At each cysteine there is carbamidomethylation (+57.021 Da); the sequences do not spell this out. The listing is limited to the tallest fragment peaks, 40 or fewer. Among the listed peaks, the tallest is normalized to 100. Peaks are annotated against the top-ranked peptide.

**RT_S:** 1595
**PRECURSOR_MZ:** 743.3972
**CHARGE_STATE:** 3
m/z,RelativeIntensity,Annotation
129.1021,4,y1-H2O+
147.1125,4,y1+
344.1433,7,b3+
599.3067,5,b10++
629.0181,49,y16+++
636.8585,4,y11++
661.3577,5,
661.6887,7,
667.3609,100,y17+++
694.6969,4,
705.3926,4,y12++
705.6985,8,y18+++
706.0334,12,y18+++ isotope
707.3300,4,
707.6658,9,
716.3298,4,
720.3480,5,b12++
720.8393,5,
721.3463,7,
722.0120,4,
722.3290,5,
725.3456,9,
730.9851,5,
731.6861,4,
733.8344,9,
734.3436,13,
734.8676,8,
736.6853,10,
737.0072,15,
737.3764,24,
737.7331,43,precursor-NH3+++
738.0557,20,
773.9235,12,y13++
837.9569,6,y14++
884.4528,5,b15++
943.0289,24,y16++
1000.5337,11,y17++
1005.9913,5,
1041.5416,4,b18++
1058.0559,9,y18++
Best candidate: IDDPLQHHLQNQSIQKSVK (confident, 99%)
Modified residues: none | Bond coverage: 11 of 18 | Order not fixed by the main ion series: P4-L5, L9-Q10, N11-Q12, S13-Q15, K16-V18

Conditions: Sample conditions: run type: standard. Spectra were acquired by HCD fragmentation. Source: synthetic peptides.